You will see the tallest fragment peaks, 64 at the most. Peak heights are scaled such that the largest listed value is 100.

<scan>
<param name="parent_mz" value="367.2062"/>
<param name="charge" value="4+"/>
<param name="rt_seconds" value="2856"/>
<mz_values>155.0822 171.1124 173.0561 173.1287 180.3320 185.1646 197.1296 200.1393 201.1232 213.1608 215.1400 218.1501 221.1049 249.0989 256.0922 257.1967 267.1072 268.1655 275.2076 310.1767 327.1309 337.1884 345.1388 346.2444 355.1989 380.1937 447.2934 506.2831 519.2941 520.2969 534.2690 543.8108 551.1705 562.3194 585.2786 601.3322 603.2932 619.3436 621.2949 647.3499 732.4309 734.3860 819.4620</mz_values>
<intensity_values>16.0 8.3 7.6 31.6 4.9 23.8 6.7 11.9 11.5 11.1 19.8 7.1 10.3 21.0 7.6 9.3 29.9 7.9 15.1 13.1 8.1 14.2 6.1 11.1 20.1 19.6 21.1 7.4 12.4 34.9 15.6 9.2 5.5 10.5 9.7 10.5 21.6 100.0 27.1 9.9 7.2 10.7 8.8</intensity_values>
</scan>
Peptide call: IEHPGLSIGDTAKK [almost certain, 99%]
Mods: none
Molecular formula: C64H108N18O21
Explained intensity: 69%
Bonds covered: 9 of 13
From protein: High mobility group protein B2 (Hmgb2, P30681)
Location: 115-128
Species: Mus musculus
Assignments: int(PG) 155.0822, int(GL) 171.1124, int(GD) 173.0561, int(LS-CO) 173.1287, int(AK) 200.1393, int(LS) 201.1232, a2 215.1400, int(EH-H2O) 249.0989, y2-H2O 257.1967, int(EH) 267.1072, int(PGL) 268.1655, y2 275.2076, y6^2 310.1767, int(GDTA) 345.1388, y3 346.2444, int(PGLS) 355.1989, b3 380.1937, y4 447.2934, b5 534.2690, y11^2 543.8108, y5 562.3194, y6-H2O 601.3322, y6 619.3436, b6 647.3499, y7 732.4309, b7 734.3860, y8 819.4620

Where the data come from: The sample was obtained from Mus musculus. Proteolysis was carried out with trypsin. Fragmentation was carried out by HCD, with Orbitrap Exploris 480 as the instrument.